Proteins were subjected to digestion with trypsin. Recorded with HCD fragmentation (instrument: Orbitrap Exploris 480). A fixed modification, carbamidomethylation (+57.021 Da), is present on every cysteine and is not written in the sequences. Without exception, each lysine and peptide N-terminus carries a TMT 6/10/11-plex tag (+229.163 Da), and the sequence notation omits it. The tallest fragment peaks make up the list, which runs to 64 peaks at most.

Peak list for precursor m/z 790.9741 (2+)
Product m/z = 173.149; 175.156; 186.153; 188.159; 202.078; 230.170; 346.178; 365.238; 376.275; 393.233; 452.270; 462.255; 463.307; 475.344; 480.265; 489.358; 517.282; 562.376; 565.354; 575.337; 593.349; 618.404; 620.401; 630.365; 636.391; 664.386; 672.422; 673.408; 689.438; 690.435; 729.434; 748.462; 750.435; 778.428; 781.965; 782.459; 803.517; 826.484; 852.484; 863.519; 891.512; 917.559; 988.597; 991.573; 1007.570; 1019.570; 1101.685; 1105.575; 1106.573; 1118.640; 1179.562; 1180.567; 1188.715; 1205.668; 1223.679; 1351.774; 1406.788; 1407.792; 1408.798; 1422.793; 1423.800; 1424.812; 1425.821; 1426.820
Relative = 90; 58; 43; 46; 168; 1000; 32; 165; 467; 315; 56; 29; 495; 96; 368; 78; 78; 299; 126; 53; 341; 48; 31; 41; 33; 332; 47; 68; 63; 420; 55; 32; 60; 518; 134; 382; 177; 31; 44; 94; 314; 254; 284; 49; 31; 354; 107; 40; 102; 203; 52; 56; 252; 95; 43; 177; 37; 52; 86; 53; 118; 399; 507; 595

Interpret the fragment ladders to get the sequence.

A neutral mass of 1579.934 Da follows from the precursor at m/z 790.9741 with charge 2+.

y series, C-terminal residue first, counted from water plus a proton (19.018):
y1 376.275: +357.257 = K(+229.16)
y2 463.307: +87.032 = S
y3 562.376: +99.069 = V
y4 690.435: +128.059 = Q
y5 803.517: +113.082 = L/I
y6 917.559: +114.042 = N
y7 988.597: +71.038 = A
y8 1101.685: +113.088 = L/I
y9 1188.715: +87.030 = S
End of the y ladder to MH+: 392.23 = Y with the terminal +229.16

The b series is read from the N-terminus and starts from a proton (1.007):
b1 393.233: +392.226 = Y with the terminal +229.16
b2 480.265: +87.032 = S
b3 593.349: +113.084 = L/I
b4 664.386: +71.037 = A
b5 778.428: +114.042 = N
b6 891.512: +113.084 = L/I
b7 1019.570: +128.058 = Q
b8 1118.640: +99.070 = V
b9 1205.668: +87.028 = S
From the last b ion to the whole peptide (MH+ - H2O): 357.26 = K(+229.16)

Answer: the peptide is YSLANIQVSK, with calculated mass 1579.934 Da. The masses do not tell L from I, so that choice is not read from the ladders.

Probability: 99%
Fragment annotation: 230.170 is intact tag; 365.238 is a(1); 376.275 is y(1); 393.233 is b(1); 452.270 is a(2); 462.255 is b(2)-H2O; 463.307 is y(2); 480.265 is b(2); 562.376 is y(3); 565.354 is a(3); 575.337 is b(3)-H2O; 593.349 is b(3); 636.391 is a(4); 664.386 is b(4); 672.422 is y(4)-H2O; 673.408 is y(4)-NH3; 690.435 is y(4); 750.435 is a(5); 778.428 is b(5); 781.965 is precursor-H2O^2+; 782.459 is precursor-NH3^2+; 803.517 is y(5); 863.519 is a(6); 891.512 is b(6); 917.559 is y(6); 988.597 is y(7); 991.573 is a(7); 1019.570 is b(7); 1101.685 is y(8); 1118.640 is b(8); 1188.715 is y(9); 1205.668 is b(9)